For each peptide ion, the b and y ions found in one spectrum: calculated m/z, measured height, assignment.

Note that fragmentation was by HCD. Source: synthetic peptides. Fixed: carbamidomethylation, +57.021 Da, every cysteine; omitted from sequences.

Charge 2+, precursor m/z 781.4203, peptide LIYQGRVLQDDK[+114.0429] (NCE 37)
227.175	52 <b2>
261.156	70 <y1>
376.183	28 <y2>
491.210	20 <y3>
731.420	37 <b6>
830.488	18 <b7>
943.572	16 <b8>
1044.543	63 <y8>
1071.631	22 <b9>
1172.602	36 <y9>
1186.658	45 <b10>
1301.685	44 <b11>
1335.665	100 <y10>

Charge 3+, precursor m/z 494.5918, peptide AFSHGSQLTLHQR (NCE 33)
175.119	24 <y1>
219.113	25 <b2>
220.622	34 <y3++>
277.164	13 <y4++>
294.132	2 <b6++>
303.178	36 <y2>
306.145	4 <b3>
327.688	13 <y5++>
358.162	5 <b7++>
384.230	4 <y6++>
414.704	3 <b8++>
440.236	100 <y3>
443.204	6 <b4>
448.259	2 <y7++>
465.227	8 <b9++>
491.775	5 <y8++>
500.225	4 <b5>
520.286	32 <y9++>
553.320	67 <y4>
587.257	7 <b6>
588.815	36 <y10++>
632.331	34 <y11++>
654.368	69 <y5>
705.865	4 <y12++>
715.316	29 <b7>
767.452	18 <y6>
828.400	11 <b8>
895.511	3 <y7>
929.448	4 <b9>
982.543	6 <y8>
1039.564	20 <y9>
1042.532	2 <b10>

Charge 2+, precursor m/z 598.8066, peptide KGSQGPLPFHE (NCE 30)
148.060	2 <y1>
186.124	6 <b2>
273.156	3 <b3>
285.119	100 <y2>
334.690	2 <b7++>
383.216	7 <b8++>
401.214	5 <b4>
432.188	11 <y3>
458.236	5 <b5>
525.280	57 <b10++>
529.241	67 <y4>
555.289	1 <b6>
642.325	3 <y5>
668.373	57 <b7>
739.377	9 <y6>
765.425	6 <b8>
796.399	19 <y7>
912.494	86 <b9>
1011.489	8 <y9>
1049.553	2 <b10>
1068.511	21 <y10>

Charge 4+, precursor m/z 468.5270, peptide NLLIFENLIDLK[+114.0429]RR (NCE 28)
228.134	21 <b2>
341.218	35 <b3>
343.725	21 <y4++>
401.238	36 <y5++>
454.302	25 <b4>
457.780	100 <y6++>
473.269	6 <y10+++>
514.322	44 <y7++>
571.344	78 <y8++>
601.371	6 <b5>
635.865	36 <y9++>
709.399	58 <y10++>
765.941	7 <y11++>

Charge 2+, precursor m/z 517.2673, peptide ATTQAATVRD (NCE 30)
173.092	20 <b2>
290.146	7 <y2>
380.701	6 <y7++>
389.214	6 <y3>
402.198	7 <b4>
431.225	14 <y8++>
473.235	7 <b5>
490.262	27 <y4>
561.299	54 <y5>
632.336	100 <y6>
760.395	39 <y7>
861.442	34 <y8>

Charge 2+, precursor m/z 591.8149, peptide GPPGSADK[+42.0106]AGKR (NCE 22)
155.081	42 <b2>
175.119	12 <y1>
252.134	3 <b3>
431.272	4 <y4>
514.778	47 <y10++>
563.304	20 <y11++>
582.252	18 <b7>
601.378	22 <y5>
787.442	11 <y7>
874.474	5 <y8>
931.496	18 <y9>
1008.511	11 <b11>
1028.548	100 <y10>

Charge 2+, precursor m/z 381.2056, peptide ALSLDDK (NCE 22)
147.113	2 <y1>
185.128	28 <b2>
262.140	11 <y2>
272.160	2 <b3>
289.145	1 <y5++>
345.687	4 <y6++>
377.167	7 <y3>
490.251	6 <y4>
577.283	100 <y5>
690.367	4 <y6>

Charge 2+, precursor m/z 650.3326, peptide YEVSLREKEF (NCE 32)
166.086	10 <y1>
293.113	100 <b2>
295.129	3 <y2>
392.182	6 <b3>
423.224	4 <y3>
454.745	4 <y7++>
479.214	2 <b4>
503.272	3 <b8++>
504.280	22 <y8++>
552.266	1 <y4>
567.793	34 <b9++>
568.801	11 <y9++>
708.367	12 <y5>
748.399	4 <b6>
821.452	13 <y6>
877.441	4 <b7>
908.484	75 <y7>
1005.536	22 <b8>
1007.552	88 <y8>
1134.579	4 <b9>
1136.595	23 <y9>

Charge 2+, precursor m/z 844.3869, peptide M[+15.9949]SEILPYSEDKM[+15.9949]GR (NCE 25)
235.075	12 <b2>
364.117	19 <b3>
379.176	2 <y3>
477.201	38 <b4>
507.271	6 <y4>
549.748	8 <y9++>
590.285	21 <b5>
606.290	7 <y10++>
622.298	2 <y5>
662.832	4 <y11++>
727.353	4 <y12++>
751.340	2 <y6>
770.869	1 <y13++>
838.372	5 <y7>
850.401	1 <b7>
937.434	2 <b8>
1001.436	3 <y8>
1098.488	100 <y9>
1181.503	2 <b10>
1211.573	23 <y10>
1324.657	5 <y11>
1453.699	1 <y12>

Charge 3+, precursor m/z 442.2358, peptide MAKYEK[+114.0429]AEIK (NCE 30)
147.113	34 <y1>
203.085	8 <b2>
260.197	44 <y2>
331.180	2 <b3>
351.711	1 <y5++>
389.239	7 <y3>
433.215	1 <b6++>
460.277	22 <y4>
468.734	1 <b7++>
494.243	5 <b4>
497.764	4 <y7++>
561.811	45 <y8++>
597.330	100 <y9++>
623.286	5 <b5>
702.414	11 <y5>
831.457	15 <y6>
936.461	2 <b7>
994.520	43 <y7>
1065.503	2 <b8>

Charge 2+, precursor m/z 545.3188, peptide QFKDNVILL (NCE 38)
132.102	42 <y1>
245.186	100 <y2>
276.134	10 <b2>
317.153	3 <b5++>
366.687	5 <b6++>
404.229	6 <b3>
519.256	5 <b4>
633.299	33 <b5>
732.367	81 <b6>
845.452	22 <b7>

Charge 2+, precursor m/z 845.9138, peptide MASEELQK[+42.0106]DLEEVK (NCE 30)
147.113	35 <y1>
203.085	46 <b2>
246.181	34 <y2>
290.117	28 <b3>
375.224	27 <y3>
419.159	15 <b4>
504.266	35 <y4>
515.774	7 <y8++>
548.202	23 <b5>
572.316	9 <y9++>
617.350	38 <y5>
636.838	2 <y10++>
661.286	14 <b6>
701.359	2 <y11++>
732.377	73 <y6>
744.875	5 <y12++>
780.394	1 <y13++>
789.345	10 <b7>
902.483	100 <y7>
959.450	6 <b8>
1030.542	86 <y8>
1074.477	7 <b9>
1143.626	86 <y9>
1187.561	4 <b10>
1272.668	49 <y10>
1316.604	3 <b11>
1401.711	14 <y11>
1445.646	1 <b12>
1488.743	29 <y12>
1559.780	9 <y13>

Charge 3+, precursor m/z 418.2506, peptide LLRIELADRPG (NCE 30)
173.092	10 <y2>
192.142	2 <b3++>
227.175	2 <b2>
248.684	1 <b4++>
258.132	2 <y5++>
313.205	6 <b5++>
329.193	20 <y3>
383.277	10 <b3>
444.220	35 <y4>
496.361	6 <b4>
513.788	41 <y9++>
515.257	64 <y5>
570.330	100 <y10++>
625.403	48 <b5>
628.341	20 <y6>
738.487	8 <b6>
757.384	3 <y7>
870.468	2 <y8>